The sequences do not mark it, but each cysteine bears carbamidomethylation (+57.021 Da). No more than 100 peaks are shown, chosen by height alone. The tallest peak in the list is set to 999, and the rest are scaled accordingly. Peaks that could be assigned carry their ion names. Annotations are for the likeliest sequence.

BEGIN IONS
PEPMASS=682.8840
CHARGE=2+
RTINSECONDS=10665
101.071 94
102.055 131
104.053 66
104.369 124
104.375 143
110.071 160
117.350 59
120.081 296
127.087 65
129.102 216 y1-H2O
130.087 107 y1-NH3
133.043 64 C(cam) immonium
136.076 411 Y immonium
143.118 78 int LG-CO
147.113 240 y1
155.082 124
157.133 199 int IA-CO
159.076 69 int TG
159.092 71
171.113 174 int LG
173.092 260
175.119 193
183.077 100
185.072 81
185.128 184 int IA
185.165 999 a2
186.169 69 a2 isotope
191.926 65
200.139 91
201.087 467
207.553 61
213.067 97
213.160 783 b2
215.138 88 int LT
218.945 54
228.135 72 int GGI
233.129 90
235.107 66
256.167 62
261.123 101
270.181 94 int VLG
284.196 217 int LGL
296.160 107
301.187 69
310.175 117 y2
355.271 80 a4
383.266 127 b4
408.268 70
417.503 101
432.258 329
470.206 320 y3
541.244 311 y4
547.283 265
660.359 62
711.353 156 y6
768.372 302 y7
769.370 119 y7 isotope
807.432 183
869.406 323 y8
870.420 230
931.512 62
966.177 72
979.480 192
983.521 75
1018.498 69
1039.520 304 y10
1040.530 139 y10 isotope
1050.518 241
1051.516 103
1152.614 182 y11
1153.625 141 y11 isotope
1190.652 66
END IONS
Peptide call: IVLGLTGGIACYK
How sure: 99%
Modified residues: only the fixed ones
Theoretical neutral mass: 1363.7534 Da
Error: +0.1 ppm
Share of listed intensity explained: 55%
Backbone bonds with an ion: 10 of 12
Protein: Coenzyme A biosynthesis bifunctional protein CoaBC (coaBC, A0ABR4RE22)
Measured neutral mass: 1363.753 Da
Order taken from the database: I1-V2, G8-I9
Probably mixed in: EAIAGDFLDGLSR, charge 2, m/z 682.35; its peaks: 175.12 is y1, 201.09 is b2, 432.26 is y4, 547.28 is y5, 807.43 is y7, 979.48 is y9, 1050.52 is y10

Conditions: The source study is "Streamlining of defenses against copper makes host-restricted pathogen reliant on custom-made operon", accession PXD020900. The sample was obtained from Bordetella bronchiseptica. Digestion of the proteins employed trypsin. These spectra were measured on Q Exactive.